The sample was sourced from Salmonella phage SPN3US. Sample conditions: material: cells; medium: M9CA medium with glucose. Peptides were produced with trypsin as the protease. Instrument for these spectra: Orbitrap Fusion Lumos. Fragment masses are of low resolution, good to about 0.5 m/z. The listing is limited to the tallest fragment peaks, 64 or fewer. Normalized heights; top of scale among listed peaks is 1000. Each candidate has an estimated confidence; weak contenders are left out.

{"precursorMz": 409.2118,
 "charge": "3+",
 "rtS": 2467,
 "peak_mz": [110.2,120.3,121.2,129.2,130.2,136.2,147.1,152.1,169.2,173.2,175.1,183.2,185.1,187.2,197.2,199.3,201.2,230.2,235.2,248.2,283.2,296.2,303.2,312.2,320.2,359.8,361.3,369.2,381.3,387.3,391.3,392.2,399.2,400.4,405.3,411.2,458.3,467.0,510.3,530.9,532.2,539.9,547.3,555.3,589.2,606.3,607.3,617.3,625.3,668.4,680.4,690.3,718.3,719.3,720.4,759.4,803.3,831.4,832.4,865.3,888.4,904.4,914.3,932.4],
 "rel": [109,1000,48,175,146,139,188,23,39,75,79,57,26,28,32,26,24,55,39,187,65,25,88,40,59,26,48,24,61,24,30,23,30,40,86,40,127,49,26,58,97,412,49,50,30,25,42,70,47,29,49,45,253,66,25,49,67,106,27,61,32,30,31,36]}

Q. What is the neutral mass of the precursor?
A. Computed: 1224.614 Da. Method: (m/z − 1.00728) × 3.

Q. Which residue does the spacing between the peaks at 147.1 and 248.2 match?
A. gap=101.1; residue=threonine (T); residue mass=101.0

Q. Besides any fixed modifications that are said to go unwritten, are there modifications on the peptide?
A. No, nothing to report.

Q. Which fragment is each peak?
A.
147.1  y(1)+
248.2  y(2)+
361.3  y(3)+
759.4  y(7)+
458.3  y(8)++
539.9  y(9)++
865.3  b(7)+
129.2  y(1)-H2O+
230.2  y(2)-H2O+
718.3  b(6)-H2O+
120.3  imm F
136.2  imm Y
719.3  b(6)-H2O+ 13C

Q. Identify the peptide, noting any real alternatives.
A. {"FYRPDGEITK": "very strong, 99%"}

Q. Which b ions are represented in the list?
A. b7.